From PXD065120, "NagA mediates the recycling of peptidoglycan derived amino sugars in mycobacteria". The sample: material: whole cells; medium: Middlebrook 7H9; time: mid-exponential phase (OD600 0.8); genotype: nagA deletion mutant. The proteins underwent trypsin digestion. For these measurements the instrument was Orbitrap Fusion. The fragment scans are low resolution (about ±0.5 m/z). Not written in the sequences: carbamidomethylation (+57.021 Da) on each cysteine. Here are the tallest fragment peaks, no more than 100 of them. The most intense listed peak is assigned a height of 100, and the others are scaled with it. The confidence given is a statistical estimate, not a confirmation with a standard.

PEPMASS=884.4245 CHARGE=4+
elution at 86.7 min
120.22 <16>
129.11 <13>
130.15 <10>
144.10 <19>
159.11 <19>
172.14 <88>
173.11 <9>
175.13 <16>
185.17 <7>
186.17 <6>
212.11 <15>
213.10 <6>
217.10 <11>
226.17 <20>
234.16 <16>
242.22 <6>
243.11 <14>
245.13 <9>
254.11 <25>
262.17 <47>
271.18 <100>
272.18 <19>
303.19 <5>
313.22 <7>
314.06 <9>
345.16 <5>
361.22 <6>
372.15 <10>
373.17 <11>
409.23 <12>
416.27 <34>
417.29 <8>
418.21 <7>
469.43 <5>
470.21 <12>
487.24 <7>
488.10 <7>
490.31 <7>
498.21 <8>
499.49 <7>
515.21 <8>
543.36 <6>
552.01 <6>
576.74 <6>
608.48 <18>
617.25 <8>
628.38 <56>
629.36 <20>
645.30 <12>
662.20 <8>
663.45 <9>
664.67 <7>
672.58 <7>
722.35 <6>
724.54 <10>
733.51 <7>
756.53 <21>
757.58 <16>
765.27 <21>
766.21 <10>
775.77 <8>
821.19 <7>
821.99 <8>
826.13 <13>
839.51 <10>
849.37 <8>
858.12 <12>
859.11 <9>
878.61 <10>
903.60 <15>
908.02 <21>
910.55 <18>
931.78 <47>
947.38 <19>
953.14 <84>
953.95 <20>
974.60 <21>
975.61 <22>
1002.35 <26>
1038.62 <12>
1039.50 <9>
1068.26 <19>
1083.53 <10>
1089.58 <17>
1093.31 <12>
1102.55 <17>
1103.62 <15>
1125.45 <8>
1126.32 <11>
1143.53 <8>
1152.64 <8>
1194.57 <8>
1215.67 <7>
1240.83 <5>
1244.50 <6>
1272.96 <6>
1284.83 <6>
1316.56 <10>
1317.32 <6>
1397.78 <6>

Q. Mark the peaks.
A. {"175.13": "y1 +R", "303.19": "y2 +Q", "416.27": "y3 +L", "628.38": "y5 +PD", "756.53": "y6 +K", "903.60": "y7 +M[Oxidation]", "974.60": "y8 +A", "1102.55": "y9 +Q", "552.01": "y9^2", "1215.67": "y10 +L", "608.48": "y10^2", "672.58": "y11^2 +Q", "858.12": "y14^2 +WGQ", "1068.26": "y17^2 +WAY", "953.14": "y24^3", "172.14": "b2 +NG", "271.18": "b3 +V", "254.11": "b3-NH3", "144.10": "a2", "243.11": "a3", "1316.56": "b23^2 or y22^2", "120.22": "imm F", "159.11": "imm W", "417.29": "y3 M+1", "629.36": "y5 M+1"}

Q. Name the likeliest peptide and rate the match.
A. NGVFNFPQSGTHNWAYWGQQLQAM[Oxidation]KPDLQR
Certainty: very high

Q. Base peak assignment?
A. The signal at m/z 271.18 is annotated b3: the first 3 residues (NGV), charge 1+.

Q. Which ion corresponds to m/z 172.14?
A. m/z 172.14 represents b2, namely the first 2 residues (NG), charge 1+.